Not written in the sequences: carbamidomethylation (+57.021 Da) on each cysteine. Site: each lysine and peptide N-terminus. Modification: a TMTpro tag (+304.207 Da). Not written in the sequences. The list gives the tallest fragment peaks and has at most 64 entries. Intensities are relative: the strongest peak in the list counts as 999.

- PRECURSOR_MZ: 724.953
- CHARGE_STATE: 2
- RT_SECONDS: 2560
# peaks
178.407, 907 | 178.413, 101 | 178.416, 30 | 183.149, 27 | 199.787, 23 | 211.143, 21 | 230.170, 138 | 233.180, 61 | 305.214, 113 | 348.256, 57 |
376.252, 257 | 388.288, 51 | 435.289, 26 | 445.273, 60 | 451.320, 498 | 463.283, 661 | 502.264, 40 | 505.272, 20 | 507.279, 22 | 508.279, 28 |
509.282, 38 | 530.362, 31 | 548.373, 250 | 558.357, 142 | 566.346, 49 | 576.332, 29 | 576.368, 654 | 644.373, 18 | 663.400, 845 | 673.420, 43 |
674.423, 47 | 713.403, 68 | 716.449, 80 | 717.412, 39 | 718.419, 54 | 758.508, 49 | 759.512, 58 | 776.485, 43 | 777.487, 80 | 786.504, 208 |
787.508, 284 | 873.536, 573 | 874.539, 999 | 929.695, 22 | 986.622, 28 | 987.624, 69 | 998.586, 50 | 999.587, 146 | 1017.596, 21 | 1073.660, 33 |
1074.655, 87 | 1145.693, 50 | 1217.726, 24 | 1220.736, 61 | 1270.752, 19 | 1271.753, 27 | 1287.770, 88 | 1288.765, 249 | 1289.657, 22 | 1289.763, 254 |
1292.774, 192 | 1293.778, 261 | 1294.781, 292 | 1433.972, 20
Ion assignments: 451.320 = y1; 566.346 = y2; 663.400 = y3; 776.485 = y4; 873.536 = y5; 986.622 = y6; 1073.660 = y7; 376.252 = b1; 463.283 = b2; 576.368 = b3; 673.420 = b4; 786.504 = b5; 998.586 = b7; 445.273 = b2-H2O; 558.357 = b3-H2O; 348.256 = a1; 435.289 = a2; 548.373 = a3; 758.508 = a5; 183.149 = internal-IP-CO; 211.143 = internal-IP; 305.214 = whole tag
Matches:
* ASIPLPDK, probability 99%
Formula: C54[13C]14H115N11[15N]4O18
Matched intensity: 48%
Bonds covered: 7 of 7
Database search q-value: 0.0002
From protein: Purine nucleoside phosphorylase (PNP, P00491)
Cleavage: one end was not made by the enzyme
Order taken from the database: none

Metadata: The analysed material came from Homo sapiens. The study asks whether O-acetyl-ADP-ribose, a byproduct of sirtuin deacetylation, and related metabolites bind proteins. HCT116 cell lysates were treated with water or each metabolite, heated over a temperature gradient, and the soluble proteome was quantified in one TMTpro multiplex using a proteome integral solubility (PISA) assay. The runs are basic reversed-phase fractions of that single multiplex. Experimental condition: strain: HCT116; material: cell lysate; extract: soluble fraction after 48-58 °C heat gradient; multiplexed treatments: water control, O-acetyl-ADP-ribose, ADP-ribose, nicotinamide, NAD, AMP (1 mM each). Cleaved with trypsin. Note that the data were acquired on Orbitrap Fusion Lumos with HCD fragmentation.